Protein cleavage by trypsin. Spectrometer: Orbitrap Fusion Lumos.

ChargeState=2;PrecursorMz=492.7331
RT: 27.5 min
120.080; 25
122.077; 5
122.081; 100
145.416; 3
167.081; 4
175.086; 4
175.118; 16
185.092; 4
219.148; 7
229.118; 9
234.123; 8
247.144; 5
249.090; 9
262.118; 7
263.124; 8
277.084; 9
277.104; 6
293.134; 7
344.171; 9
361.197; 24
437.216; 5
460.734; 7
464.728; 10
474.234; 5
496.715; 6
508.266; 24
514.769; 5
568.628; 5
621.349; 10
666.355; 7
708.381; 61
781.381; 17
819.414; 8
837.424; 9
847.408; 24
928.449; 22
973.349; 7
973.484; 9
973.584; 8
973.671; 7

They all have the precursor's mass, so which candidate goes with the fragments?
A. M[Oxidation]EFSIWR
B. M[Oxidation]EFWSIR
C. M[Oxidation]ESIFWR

The answer is C. Count of matched b and y ions: 5 for A, 4 for B and 7 for C.

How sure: very high, 99%
Ion assignments: 120.080: Imm-F, 175.118: y1, 249.090: a2, 277.084: b2, 344.171: y2-17, 361.197: y2, 460.734: precursor-64^2+, 508.266: y3, 621.349: y4, 708.381: y5, 819.414: y6-18, 837.424: y6